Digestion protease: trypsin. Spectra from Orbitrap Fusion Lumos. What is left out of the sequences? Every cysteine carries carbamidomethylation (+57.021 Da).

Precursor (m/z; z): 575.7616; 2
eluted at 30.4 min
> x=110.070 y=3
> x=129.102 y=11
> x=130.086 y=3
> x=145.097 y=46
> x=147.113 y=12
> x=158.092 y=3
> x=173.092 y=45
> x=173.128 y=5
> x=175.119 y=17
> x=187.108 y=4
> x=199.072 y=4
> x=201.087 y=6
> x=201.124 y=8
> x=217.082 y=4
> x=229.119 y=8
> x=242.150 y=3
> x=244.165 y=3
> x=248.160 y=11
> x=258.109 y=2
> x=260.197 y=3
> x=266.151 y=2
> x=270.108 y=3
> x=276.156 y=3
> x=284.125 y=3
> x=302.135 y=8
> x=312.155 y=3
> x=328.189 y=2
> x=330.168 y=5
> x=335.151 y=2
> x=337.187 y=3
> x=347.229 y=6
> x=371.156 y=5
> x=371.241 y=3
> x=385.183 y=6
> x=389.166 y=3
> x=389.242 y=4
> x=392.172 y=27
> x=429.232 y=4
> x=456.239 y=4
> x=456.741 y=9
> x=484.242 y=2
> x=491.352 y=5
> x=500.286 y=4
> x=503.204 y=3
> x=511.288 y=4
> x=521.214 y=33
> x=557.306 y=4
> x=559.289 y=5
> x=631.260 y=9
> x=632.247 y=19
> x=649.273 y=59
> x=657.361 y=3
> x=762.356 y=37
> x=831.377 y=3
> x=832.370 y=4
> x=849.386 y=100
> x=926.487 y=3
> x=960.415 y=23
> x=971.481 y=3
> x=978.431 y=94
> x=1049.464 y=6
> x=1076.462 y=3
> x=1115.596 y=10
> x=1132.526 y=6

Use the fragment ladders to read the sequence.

Charge 2+ and m/z 575.7616 put the neutral mass of the precursor at 1149.509 Da.

y ions, from the C-terminus, starting at water plus a proton (19.018):
y1 175.119: +156.101 = R
y2 335.151: +160.032 = C(+57.02)
y3 392.172: +57.021 = G
y4 521.214: +129.042 = E
y5 649.273: +128.059 = Q
y6 762.356: +113.083 = L/I
y7 849.386: +87.030 = S
y8 978.431: +129.045 = E
y9 1049.464: +71.033 = A
From the last y ion to the whole peptide (MH+): 101.05 = T

b ions: N-terminus first, starting mass one proton (1.007):
b2 173.092: +172.085 = a mass that would fit A + T
b3 302.135: +129.043 = E
b4 389.166: +87.031 = S

The matching sequence is TAESLQEGCR, which has a calculated mass of 1149.508 Da. The ladders do not distinguish L from I.

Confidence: confident
Explained peaks: 175.12 [y1]; 335.15 [y2]; 392.17 [y3]; 521.21 [y4]; 649.27 [y5]; 762.36 [y6]; 849.39 [y7]; 978.43 [y8]; 1049.46 [y9]; 173.09 [b2]; 302.14 [b3]; 389.17 [b4]; 158.09 [y1-NH3]; 503.20 [y4-H2O]; 631.26 [y5-H2O]; 632.25 [y5-NH3]; 831.38 [y7-H2O]; 832.37 [y7-NH3]; 960.42 [y8-H2O]; 284.13 [b3-H2O]; 371.16 [b4-H2O]; 484.24 [b5-H2O]; 145.10 [a2]; 173.13 [internal SL-CO]; 199.07 [internal ES-H2O]; 201.09 [internal AE]; 201.12 [internal SL]; 217.08 [internal ES]; 242.15 [internal LQ]; 258.11 [internal QE]; 312.16 [internal ESL-H2O]; 330.17 [internal ESL]